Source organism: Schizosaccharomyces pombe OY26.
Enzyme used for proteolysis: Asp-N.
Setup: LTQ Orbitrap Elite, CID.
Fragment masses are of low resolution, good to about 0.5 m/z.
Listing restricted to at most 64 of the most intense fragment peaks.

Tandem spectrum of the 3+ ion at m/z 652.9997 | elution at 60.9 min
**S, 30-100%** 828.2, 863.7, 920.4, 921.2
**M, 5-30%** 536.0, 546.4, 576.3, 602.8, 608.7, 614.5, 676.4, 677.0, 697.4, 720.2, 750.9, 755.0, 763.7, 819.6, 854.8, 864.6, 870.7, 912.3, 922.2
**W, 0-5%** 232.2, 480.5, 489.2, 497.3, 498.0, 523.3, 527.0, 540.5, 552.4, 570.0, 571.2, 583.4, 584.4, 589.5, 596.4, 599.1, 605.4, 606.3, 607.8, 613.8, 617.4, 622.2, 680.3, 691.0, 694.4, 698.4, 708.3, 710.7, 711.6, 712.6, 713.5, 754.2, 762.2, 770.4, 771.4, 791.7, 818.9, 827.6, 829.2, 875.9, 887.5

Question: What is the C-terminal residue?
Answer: Valine, symbol V.

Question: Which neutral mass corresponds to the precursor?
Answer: Evaluating 3 × (m/z − 1.00728) gives 1955.977 Da.

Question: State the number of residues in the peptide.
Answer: 19 residues.

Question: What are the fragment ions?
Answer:
m/z 921.2: y18(2+)
m/z 863.7: b17(2+)
m/z 828.2: b16(2+)
m/z 920.4: b18(2+)
m/z 720.2: b14(2+)
m/z 536.0: b10(2+)
m/z 676.4: b13(2+)
m/z 854.8: b17-NH3(2+) or b17-H2O(2+)
m/z 912.3: b8
m/z 576.3: b17(3+) or b11-NH3(2+)
m/z 763.7: b15(2+)
m/z 697.4: b6
m/z 887.5: y9
m/z 606.3: y6
m/z 232.2: y2
m/z 698.4: b6+i

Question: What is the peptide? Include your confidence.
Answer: DKNPEIKSSAPLASSEANV
Certainty: almost certain, 99%
Other contenders: nothing close

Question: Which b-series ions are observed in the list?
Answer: b6, b8, b10, b13, b14, b15, b16, b17 and b18.